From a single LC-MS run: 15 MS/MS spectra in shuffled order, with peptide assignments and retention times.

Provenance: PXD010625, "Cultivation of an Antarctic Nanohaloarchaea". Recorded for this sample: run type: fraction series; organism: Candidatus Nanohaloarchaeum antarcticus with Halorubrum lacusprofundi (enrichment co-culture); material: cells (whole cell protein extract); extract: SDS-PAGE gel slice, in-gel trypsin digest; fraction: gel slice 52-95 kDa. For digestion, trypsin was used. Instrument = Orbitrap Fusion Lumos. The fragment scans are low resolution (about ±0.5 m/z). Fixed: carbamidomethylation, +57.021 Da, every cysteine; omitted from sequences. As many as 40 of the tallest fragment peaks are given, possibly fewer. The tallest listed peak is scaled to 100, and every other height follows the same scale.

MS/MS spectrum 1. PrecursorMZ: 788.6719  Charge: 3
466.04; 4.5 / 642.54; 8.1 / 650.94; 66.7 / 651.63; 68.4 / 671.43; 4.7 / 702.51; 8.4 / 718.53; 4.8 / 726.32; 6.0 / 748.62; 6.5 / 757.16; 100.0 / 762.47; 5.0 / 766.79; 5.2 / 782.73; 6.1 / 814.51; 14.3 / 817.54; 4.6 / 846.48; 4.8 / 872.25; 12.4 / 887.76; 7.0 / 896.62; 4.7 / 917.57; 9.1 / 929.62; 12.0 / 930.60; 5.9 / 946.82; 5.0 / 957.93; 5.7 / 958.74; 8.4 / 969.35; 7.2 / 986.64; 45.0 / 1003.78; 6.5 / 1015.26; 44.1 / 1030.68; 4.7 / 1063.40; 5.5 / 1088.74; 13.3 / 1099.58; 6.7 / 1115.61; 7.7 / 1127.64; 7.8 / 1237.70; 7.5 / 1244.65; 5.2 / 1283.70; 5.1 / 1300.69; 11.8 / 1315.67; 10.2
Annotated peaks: 702.51 is y5, 817.54 is y6 +D, 1300.69 is y11, 650.94 is y11 2+, 757.16 is y13 2+ +PD, 814.51 is y14 2+ +D, 872.25 is y15 2+ +D, 929.62 is y16 2+ +D, 957.93 is y17 2+ +G, 986.64 is y18 2+ +G, 1015.26 is y19 2+ +G, 1088.74 is y20 2+ +F, 896.62 is b18 2+, 1099.58 is y9-NH3, 1283.70 is y11-NH3, 651.63 is b14-H2O 2+, 782.73 is precursor-H2O 3+
Peptide: GMFGGGDDDPDPSADLDELRER (confident, 99%)
Eluted at 33.2 min

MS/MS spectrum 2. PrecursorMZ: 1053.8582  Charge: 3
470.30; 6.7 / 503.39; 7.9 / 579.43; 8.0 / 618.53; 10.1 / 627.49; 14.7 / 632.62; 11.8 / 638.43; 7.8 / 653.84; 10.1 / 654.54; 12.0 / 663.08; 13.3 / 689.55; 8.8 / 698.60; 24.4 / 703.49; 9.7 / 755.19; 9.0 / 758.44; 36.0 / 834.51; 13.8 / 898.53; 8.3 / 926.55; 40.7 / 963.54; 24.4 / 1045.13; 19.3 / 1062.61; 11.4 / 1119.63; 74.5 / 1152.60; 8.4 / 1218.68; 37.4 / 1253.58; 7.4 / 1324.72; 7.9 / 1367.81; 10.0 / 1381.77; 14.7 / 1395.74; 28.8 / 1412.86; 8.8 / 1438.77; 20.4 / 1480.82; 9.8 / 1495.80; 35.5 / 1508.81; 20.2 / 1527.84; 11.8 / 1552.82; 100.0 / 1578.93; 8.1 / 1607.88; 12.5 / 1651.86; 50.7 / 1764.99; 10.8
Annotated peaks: 503.39 is y5, 703.49 is y7 +AE, 834.51 is y8 +M, 963.54 is y9 +E, 1062.61 is y10 +V, 1119.63 is y11 +G, 1218.68 is y12 +V, 1381.77 is y13 +Y, 1438.77 is y14 +G, 1495.80 is y15 +G, 1552.82 is y16 +G, 1651.86 is y17 +V, 1764.99 is y18 +I, 758.44 is b7, 926.55 is b9 +PA, 1152.60 is b11 +PE, 1253.58 is b12 +T, 1324.72 is b13 +A, 663.08 is b13 2+, 1395.74 is b14 +A, 698.60 is b14 2+, 1508.81 is b15 +I, 755.19 is b15 2+, 1607.88 is b16 +V, 618.53 is b12-H2O 2+, 689.55 is b14-H2O 2+, 898.53 is a9, 1367.81 is a14, 1480.82 is a15, 627.49 is b6 or b12 2+
Peptide: VDRNAAMPAPETAAIVGGGYVGVEMAEALSGR (confident, 99%)
Eluted at 41.3 min

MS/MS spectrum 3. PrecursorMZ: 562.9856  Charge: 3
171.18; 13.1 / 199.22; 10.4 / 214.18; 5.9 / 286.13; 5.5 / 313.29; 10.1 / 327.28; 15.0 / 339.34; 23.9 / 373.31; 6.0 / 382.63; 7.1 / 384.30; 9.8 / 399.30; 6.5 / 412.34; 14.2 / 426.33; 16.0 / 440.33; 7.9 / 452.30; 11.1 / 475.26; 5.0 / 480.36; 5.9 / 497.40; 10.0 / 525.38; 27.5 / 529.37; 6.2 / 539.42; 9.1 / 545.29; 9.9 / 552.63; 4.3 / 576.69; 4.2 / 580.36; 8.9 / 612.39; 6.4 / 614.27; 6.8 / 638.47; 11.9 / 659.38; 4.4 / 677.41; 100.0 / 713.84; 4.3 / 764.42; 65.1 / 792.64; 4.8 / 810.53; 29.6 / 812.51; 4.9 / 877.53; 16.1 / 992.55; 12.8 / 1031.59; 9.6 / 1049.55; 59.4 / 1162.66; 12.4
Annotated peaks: 452.30 is y4, 580.36 is y5 +Q, 677.41 is y6 +P, 764.42 is y7 +S, 877.53 is y8 +L, 992.55 is y9 +D, 1049.55 is y10 +G, 1162.66 is y11 +I, 199.22 is b2 +VV, 313.29 is b4 +GG, 412.34 is b5 +V, 638.47 is b7 +LI, 810.53 is b9 +GD, 659.38 is y6-H2O, 1031.59 is y10-H2O, 545.29 is b12-H2O 2+, 171.18 is a2, 384.30 is a5, 339.34 is y6 2+ or b8-H2O 2+, 525.38 is b6 or y10 2+
Peptide: VVGGVLIGDLSPQSAFK (confident, 99%)
Eluted at 37.7 min

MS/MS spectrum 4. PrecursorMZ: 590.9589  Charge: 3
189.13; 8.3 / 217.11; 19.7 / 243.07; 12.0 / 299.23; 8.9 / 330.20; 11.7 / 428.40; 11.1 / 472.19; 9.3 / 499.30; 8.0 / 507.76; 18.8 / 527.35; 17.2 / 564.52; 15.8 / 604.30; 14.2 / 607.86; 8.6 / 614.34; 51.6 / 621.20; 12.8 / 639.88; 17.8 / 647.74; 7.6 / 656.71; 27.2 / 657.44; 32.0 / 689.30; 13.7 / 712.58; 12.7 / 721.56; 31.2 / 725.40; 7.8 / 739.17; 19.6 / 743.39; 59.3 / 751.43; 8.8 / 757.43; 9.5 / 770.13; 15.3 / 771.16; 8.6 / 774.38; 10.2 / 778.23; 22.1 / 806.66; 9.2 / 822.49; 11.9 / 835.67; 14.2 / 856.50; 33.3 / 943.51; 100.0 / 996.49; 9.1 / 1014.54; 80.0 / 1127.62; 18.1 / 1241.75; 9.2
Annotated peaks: 527.35 is y5, 614.34 is y6 +S, 743.39 is y7 +E, 856.50 is y8 +L, 943.51 is y9 +S, 472.19 is y9 2+, 1014.54 is y10 +A, 507.76 is y10 2+, 1127.62 is y11 +L, 564.52 is y11 2+, 1241.75 is y12 +N, 621.20 is y12 2+, 656.71 is y13 2+ +A, 721.56 is y14 2+ +E, 778.23 is y15 2+ +L, 835.67 is y16 2+ +D, 217.11 is b2 +TD, 330.20 is b3 +L, 757.43 is b7, 725.40 is y7-H2O, 996.49 is y10-H2O, 647.74 is y13-H2O 2+, 712.58 is y14-H2O 2+, 189.13 is a2
Peptide: TDLEANLASLESGSHAR (confident, 99%)
Eluted at 31.9 min

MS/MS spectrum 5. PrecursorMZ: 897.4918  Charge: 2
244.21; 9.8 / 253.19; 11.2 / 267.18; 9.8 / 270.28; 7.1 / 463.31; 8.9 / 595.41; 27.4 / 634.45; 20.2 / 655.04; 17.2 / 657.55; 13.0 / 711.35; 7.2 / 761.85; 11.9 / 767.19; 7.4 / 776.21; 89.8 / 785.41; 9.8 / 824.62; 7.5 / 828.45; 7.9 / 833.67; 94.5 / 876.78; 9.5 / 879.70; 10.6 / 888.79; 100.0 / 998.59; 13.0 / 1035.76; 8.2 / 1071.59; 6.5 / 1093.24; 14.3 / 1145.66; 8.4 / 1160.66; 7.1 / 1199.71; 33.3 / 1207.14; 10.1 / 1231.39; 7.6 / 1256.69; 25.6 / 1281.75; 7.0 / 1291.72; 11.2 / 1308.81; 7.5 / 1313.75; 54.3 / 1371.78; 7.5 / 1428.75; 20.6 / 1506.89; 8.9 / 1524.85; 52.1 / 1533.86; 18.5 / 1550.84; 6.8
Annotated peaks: 244.21 is y2 +PK, 785.41 is y7, 1199.71 is y10 +REE, 1524.85 is y13 +PID, 270.28 is b2 +LR, 595.41 is b5 +PID, 1308.81 is b11, 655.04 is b11 2+, 711.35 is b12 2+ +I, 1550.84 is b13 +E, 776.21 is b13 2+, 824.62 is b14 2+ +P, 1506.89 is y13-H2O, 253.19 is b2-NH3, 463.31 is b4-NH3, 1291.72 is b11-NH3, 1533.86 is b13-NH3, 888.79 is precursor-H2O 2+
Peptide: LRPIDREEIGEIEPK (confident, 99%)
Eluted at 28.2 min

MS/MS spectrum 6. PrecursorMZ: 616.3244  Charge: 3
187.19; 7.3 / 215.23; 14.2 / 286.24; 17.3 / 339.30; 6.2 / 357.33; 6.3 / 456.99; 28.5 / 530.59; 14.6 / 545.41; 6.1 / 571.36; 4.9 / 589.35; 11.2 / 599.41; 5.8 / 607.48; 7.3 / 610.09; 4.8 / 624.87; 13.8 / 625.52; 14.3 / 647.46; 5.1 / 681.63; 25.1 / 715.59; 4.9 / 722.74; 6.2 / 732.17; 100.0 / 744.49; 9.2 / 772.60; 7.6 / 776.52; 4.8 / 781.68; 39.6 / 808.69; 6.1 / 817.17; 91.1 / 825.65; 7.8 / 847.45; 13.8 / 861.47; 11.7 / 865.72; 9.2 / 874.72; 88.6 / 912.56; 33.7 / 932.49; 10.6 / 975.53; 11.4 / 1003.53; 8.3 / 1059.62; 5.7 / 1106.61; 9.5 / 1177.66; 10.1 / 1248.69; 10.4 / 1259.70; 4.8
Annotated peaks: 647.46 is y6, 776.52 is y7 +E, 847.45 is y8 +A, 975.53 is y9 +K, 1106.61 is y10 +M, 1177.66 is y11 +A, 589.35 is y11 2+, 1248.69 is y12 +A, 624.87 is y12 2+, 681.63 is y13 2+ +L, 732.17 is y14 2+ +T, 781.68 is y15 2+ +V, 817.17 is y16 2+ +A, 874.72 is y17 2+ +D, 215.23 is b2 +VD, 286.24 is b3 +A, 599.41 is b6 +VTL, 772.60 is y15-H2O 2+, 865.72 is y17-H2O 2+, 357.33 is a4, 571.36 is a6
Peptide: VDAVTLAAMKAEKDAEGK (confident, 99%)
Eluted at 29.9 min

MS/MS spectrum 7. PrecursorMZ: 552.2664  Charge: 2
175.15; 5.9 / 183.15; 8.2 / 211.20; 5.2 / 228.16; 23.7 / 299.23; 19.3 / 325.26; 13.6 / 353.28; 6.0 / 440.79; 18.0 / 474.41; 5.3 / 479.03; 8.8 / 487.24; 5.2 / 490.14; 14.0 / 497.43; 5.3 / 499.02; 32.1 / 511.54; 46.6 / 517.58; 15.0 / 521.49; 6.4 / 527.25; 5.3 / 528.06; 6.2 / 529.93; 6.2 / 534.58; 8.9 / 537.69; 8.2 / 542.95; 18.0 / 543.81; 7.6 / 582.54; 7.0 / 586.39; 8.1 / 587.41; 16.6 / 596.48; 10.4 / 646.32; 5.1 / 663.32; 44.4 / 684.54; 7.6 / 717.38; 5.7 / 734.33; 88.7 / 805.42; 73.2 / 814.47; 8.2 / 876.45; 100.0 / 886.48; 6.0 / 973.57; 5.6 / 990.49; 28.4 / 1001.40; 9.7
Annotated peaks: 175.15 is y1 +R, 663.32 is y5, 734.33 is y6 +A, 805.42 is y7 +A, 876.45 is y8 +A, 990.49 is y9 +N, 228.16 is b2 +LN, 299.23 is b3 +A, 814.47 is b8, 646.32 is y5-NH3, 717.38 is y6-NH3, 973.57 is y9-NH3, 211.20 is b2-NH3, 353.28 is b4-NH3, 527.25 is a6
Peptide: LNAAANCVDR (confident, 99%)
Eluted at 22.2 min

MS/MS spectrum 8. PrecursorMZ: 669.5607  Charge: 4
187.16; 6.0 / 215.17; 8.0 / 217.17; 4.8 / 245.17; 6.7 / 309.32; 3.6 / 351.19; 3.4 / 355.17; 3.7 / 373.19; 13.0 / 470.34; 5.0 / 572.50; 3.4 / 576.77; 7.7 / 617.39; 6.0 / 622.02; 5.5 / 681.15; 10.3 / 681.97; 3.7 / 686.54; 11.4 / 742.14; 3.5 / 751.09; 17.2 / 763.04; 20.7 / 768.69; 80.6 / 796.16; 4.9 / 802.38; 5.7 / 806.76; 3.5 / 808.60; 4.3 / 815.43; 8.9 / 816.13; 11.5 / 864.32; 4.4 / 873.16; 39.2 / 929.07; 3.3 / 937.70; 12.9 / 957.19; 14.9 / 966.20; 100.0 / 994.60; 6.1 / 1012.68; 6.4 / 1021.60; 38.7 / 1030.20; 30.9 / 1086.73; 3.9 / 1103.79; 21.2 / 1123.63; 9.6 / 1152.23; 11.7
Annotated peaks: 351.19 is y3 +GFK, 622.02 is y11 2+, 686.54 is y12 2+ +E, 751.09 is y13 2+ +E, 815.43 is y14 2+ +E, 873.16 is y15 2+ +D, 937.70 is y16 2+ +E, 966.20 is y17 2+ +G, 1103.79 is y19 2+ +FQ, 1152.23 is y20 2+ +P, 768.69 is y20 3+, 215.17 is b2 +VD, 373.19 is b4 +GT, 802.38 is b8, 681.15 is y18-H2O 3+, 355.17 is b4-H2O, 187.16 is a2, 957.19 is y17-H2O 2+ or b18-NH3 2+, 1030.20 is y18 2+ or b19 2+
Peptide: VDGTPFQGEDEEELRGGLEEHGFK (confident, 99%)
Eluted at 31.5 min

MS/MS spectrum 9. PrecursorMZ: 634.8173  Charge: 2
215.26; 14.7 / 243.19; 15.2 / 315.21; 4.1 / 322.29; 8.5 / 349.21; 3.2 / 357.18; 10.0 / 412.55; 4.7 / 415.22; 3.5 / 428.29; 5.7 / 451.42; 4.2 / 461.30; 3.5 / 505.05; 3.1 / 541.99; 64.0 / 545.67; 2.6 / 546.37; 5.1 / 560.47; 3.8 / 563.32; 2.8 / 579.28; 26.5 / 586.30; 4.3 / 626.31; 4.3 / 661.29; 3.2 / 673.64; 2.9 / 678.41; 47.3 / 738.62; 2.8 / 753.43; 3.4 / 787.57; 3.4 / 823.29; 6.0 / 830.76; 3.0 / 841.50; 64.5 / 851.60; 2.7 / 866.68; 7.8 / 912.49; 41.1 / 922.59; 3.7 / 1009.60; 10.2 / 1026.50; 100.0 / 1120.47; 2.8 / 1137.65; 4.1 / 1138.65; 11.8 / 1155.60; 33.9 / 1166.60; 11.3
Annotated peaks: 322.29 is y2 +FR, 451.42 is y3 +E, 579.28 is y4 +Q, 678.41 is y5 +V, 841.50 is y6 +Y, 912.49 is y7 +A, 1026.50 is y8 +N, 1155.60 is y9 +E, 243.19 is b2 +IE, 357.18 is b3 +N, 428.29 is b4 +A, 661.29 is y5-NH3, 1009.60 is y8-NH3, 1137.65 is y9-H2O, 1138.65 is y9-NH3, 215.26 is a2, 563.32 is a5
Peptide: IENAYVQEFR (confident, 99%)
Eluted at 30.0 min

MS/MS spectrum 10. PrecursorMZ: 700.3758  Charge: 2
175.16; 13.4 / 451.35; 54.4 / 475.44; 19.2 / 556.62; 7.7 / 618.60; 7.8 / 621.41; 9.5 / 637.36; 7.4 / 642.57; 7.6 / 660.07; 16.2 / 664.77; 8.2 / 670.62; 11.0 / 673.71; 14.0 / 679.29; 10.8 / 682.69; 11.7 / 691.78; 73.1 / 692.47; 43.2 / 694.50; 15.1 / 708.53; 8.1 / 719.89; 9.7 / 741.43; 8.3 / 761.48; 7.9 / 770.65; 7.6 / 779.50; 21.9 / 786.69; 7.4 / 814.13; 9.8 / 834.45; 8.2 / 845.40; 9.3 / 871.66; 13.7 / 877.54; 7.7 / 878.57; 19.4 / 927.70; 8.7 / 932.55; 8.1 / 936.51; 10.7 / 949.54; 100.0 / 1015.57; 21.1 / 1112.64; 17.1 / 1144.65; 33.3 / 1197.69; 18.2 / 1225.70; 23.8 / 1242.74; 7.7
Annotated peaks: 175.16 is y1 +R, 451.35 is y3 +YL, 637.36 is y5 +AD, 708.53 is y6 +A, 779.50 is y7 +A, 878.57 is y8 +V, 1015.57 is y9 +H, 1144.65 is y10 +E, 621.41 is b5, 692.47 is b6 +A, 834.45 is b8 +AA, 949.54 is b9 +D, 475.44 is b9 2+, 1112.64 is b10 +Y, 1225.70 is b11 +L, 761.48 is y7-H2O, 932.55 is b9-NH3, 1197.69 is a11, 691.78 is precursor-H2O 2+
Peptide: VREHVAAADYLR (confident, 99%)
Eluted at 25.0 min

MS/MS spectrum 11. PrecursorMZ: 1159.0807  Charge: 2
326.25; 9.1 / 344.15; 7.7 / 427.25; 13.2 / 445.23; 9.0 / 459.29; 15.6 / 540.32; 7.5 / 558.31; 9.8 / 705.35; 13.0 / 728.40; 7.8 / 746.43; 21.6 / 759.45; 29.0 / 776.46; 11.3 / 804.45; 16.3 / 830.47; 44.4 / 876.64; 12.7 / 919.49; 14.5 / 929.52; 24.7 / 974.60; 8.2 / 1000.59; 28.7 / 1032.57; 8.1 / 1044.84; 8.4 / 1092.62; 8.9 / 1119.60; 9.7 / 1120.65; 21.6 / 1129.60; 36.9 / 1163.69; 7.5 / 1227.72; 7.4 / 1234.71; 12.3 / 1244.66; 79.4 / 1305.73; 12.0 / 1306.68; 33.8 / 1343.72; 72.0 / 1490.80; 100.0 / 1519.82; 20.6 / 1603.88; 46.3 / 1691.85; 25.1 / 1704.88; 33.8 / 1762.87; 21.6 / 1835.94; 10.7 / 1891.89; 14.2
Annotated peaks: 459.29 is y4, 759.45 is y7 +GQD, 830.47 is y8 +A, 929.52 is y9 +V, 1000.59 is y10 +A, 1129.60 is y11 +E, 1244.66 is y12 +D, 1343.72 is y13 +V, 1490.80 is y14 +F, 1603.88 is y15 +L, 1704.88 is y16 +T, 1835.94 is y17 +M, 974.60 is b9, 1227.72 is y12-NH3
Peptide: VVAPDMTLFVDEAVAGQDAVNR (confident, 99%)
Eluted at 40.6 min

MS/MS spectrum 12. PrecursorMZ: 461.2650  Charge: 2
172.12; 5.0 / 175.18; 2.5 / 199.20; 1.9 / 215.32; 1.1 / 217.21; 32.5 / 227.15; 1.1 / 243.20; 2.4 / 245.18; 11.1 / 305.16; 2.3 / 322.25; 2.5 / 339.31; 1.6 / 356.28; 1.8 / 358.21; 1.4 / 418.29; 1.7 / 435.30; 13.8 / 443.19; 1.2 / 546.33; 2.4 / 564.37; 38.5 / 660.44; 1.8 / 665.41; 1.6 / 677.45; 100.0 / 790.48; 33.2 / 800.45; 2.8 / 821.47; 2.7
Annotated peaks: 175.18 is y1 +R, 322.25 is y2 +F, 435.30 is y3 +L, 564.37 is y4 +E, 677.45 is y5 +I, 790.48 is y6 +L, 245.18 is b2 +ML, 305.16 is y2-NH3, 546.33 is y4-H2O, 227.15 is b2-H2O, 217.21 is a2
Peptide: MLIELFR (confident, 99%)
Eluted at 38.1 min

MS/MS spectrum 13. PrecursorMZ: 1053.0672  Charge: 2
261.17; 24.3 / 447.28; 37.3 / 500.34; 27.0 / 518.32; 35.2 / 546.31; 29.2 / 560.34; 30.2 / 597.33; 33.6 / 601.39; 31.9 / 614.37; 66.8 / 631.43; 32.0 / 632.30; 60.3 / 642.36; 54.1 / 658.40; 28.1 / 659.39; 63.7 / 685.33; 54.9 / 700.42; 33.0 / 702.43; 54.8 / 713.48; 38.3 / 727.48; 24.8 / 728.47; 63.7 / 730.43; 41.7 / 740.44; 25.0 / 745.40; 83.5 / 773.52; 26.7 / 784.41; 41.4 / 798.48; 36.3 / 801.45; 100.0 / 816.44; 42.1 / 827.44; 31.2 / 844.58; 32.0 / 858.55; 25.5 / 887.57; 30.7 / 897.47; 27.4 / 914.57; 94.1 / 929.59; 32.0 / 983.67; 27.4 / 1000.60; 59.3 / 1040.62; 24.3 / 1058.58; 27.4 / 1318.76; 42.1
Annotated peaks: 261.17 is y2 +LE, 447.28 is y4 +VS, 560.34 is y5 +L, 546.31 is b5, 659.39 is b6 +I, 730.43 is b7 +A, 801.45 is b8 +A, 914.57 is b9 +I, 1058.58 is b11 +SG, 1318.76 is b13 +PY, 642.36 is b6-NH3, 713.48 is b7-NH3, 784.41 is b8-NH3, 897.47 is b9-NH3, 983.67 is b10-H2O, 1040.62 is b11-H2O, 518.32 is a5, 631.43 is a6, 702.43 is a7, 773.52 is a8
Peptide: VNGFQIAAISGPYLNLVSLE (confident, 99%)
Eluted at 45.2 min

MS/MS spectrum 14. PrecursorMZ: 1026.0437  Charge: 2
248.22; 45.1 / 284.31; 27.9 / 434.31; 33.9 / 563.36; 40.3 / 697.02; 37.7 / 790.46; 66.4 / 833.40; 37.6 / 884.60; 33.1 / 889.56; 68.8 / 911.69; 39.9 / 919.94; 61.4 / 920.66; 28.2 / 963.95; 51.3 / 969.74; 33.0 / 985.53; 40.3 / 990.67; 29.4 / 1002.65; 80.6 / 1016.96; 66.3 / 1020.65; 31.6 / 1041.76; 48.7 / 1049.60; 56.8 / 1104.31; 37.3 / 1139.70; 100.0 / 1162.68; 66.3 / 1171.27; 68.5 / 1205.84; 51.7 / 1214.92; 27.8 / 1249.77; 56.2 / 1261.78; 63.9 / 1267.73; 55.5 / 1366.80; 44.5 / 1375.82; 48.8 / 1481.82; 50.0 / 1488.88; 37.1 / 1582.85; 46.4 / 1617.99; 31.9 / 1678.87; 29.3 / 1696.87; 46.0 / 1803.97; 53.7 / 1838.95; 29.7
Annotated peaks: 248.22 is y2 +TK, 434.31 is y4 +AD, 563.36 is y5 +E, 790.46 is y7 +NI, 889.56 is y8 +V, 1002.65 is y9 +L, 1139.70 is y10 +H, 1267.73 is y11 +Q, 1366.80 is y12 +V, 1481.82 is y13 +D, 1582.85 is y14 +T, 1696.87 is y15 +N, 884.60 is y16 2+ +A, 1838.95 is y17 +A, 919.94 is y17 2+, 969.74 is y18 2+ +V, 284.31 is b3 +LVA, 1049.60 is b10, 1162.68 is b11 +L, 1261.78 is b12 +V, 1375.82 is b13 +N, 1488.88 is b14 +I, 1617.99 is b15 +E, 1803.97 is b17 +AD, 1678.87 is y15-H2O, 1016.96 is precursor-H2O 2+
Peptide: LVAANTDVQHLVNIEADTK (confident, 99%)
Eluted at 32.5 min

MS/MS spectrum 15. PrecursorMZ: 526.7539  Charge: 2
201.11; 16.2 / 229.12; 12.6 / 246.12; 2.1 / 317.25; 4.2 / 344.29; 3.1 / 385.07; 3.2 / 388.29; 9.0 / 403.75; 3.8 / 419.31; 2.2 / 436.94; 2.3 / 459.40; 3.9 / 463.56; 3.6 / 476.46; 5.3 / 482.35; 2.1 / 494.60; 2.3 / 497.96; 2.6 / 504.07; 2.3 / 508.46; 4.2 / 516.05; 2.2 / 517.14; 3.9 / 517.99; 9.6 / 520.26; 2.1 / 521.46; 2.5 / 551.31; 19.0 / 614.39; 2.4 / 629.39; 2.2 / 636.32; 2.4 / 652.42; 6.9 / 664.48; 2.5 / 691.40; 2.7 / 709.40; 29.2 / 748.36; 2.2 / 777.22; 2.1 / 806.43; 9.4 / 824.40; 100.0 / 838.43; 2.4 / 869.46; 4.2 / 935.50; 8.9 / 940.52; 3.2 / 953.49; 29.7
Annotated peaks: 246.12 is y2 +AR, 317.25 is y3 +A, 388.29 is y4 +A, 551.31 is y5 +Y, 652.42 is y6 +T, 709.40 is y7 +G, 824.40 is y8 +D, 953.49 is y9 +E, 229.12 is b2 +VE, 344.29 is b3 +D, 691.40 is y7-H2O, 806.43 is y8-H2O, 935.50 is y9-H2O, 201.11 is a2, 517.99 is precursor-H2O 2+
Peptide: VEDGTYAAAR (confident, 99%)
Eluted at 21.7 min